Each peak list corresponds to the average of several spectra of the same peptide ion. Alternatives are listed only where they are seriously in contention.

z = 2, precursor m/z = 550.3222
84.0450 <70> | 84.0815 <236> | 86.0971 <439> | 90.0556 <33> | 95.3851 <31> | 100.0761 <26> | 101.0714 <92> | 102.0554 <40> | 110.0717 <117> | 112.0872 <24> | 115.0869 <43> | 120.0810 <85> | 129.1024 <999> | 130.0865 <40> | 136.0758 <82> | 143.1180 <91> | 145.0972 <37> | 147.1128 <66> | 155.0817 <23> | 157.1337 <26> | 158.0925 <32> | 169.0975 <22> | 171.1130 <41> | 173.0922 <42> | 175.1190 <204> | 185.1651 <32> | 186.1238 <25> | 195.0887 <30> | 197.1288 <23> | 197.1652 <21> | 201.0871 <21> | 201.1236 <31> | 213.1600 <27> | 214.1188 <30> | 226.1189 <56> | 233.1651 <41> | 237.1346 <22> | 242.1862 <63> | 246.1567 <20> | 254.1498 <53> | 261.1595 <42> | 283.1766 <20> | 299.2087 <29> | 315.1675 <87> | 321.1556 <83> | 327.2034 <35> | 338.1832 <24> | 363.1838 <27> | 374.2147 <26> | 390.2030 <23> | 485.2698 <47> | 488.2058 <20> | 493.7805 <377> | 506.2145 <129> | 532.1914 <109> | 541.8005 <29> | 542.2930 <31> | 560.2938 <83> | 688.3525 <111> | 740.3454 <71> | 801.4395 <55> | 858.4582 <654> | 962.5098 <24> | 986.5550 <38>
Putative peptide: IKGLQWQAR
Confidence in the match: secure, 99%
Runners-up: -
Calculated mass: 1098.6298 Da; Species: Escherichia coli
Marked peaks: 175.1190 (y(1)), 246.1567 (y(2)), 374.2147 (y(3)), 560.2938 (y(4)), 688.3525 (y(5)), 801.4395 (y(6)), 858.4582 (y(7)), 986.5550 (y(8)), 493.7805 (y(8)++), 242.1862 (b(2)), 299.2087 (b(3)), 158.0925 (y(1)-NH3), 485.2698 (y(8)-NH3++), 84.0450 (Q-NH3 immonium), 84.0815 (K-NH3 immonium), 86.0971 (L/I immonium), 101.0714 (Q immonium), 112.0872 (R-NH3 immonium)

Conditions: The sample was obtained from Escherichia coli. Fragmentation was carried out by HCD.